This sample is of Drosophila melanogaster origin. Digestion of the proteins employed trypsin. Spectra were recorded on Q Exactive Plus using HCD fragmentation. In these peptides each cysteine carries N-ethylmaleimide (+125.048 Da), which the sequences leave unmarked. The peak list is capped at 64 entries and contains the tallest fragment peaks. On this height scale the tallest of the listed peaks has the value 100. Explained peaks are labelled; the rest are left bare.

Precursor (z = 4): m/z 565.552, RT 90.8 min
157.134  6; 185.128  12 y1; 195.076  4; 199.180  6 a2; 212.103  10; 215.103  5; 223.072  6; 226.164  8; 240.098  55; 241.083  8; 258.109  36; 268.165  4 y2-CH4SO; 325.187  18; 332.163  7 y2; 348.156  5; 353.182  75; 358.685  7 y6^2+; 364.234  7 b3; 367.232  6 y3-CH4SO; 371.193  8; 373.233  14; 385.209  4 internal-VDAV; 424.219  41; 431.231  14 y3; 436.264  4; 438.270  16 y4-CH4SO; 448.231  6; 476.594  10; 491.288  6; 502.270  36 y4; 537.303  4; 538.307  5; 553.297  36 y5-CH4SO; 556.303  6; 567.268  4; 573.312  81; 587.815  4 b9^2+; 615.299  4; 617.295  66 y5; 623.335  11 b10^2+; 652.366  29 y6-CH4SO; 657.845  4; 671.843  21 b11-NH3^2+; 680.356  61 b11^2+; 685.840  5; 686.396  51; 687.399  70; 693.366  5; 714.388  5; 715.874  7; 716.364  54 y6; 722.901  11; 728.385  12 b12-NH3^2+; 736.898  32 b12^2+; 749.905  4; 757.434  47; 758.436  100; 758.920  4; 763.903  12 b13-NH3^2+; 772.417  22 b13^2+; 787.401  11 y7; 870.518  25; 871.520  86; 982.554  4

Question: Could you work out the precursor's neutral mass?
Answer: Taking the proton mass 1.00728 off the m/z and then multiplying by 4 gives 2258.179 Da.

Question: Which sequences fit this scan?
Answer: ILHQHK(+8)DFFANLAVDAVM(ox)R(+10)
Certainty: 99%
Other candidates: n/a

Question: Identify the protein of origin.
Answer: T-complex protein 1 subunit beta (CCT2, Q9W392), residues 171 to 189.